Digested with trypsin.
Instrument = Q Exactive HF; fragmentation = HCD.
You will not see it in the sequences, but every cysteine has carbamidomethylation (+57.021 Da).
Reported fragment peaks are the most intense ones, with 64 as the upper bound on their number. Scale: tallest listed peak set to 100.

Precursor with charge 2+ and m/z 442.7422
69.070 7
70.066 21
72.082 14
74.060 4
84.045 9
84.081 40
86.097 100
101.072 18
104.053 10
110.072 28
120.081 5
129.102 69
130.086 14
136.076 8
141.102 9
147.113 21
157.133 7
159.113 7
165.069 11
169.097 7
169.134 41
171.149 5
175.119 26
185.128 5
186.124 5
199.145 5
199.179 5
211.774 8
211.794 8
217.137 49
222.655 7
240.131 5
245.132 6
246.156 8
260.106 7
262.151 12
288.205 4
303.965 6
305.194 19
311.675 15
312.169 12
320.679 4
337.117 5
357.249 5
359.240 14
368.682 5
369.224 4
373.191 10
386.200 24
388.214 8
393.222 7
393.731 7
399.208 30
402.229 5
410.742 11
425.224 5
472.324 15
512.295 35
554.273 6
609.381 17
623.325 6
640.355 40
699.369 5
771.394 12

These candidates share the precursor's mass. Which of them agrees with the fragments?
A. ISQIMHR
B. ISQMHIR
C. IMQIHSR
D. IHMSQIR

IMQIHSR, candidate C.

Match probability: 99%
Peak assignments:
175.119: y1 +R
262.151: y2 +S
399.208: y3 +H
512.295: y4 +I
640.355: y5 +Q
320.679: y5++
771.394: y6 +M
386.200: y6++
245.132: b2 +IM
373.191: b3 +Q
312.169: b5++ +IH
311.675: y5-H2O++
217.137: a2
260.106: MQ internal
84.045: Imm-Q-NH3
86.097: Imm-L/I
101.072: Imm-Q
104.053: Imm-M
110.072: Imm-H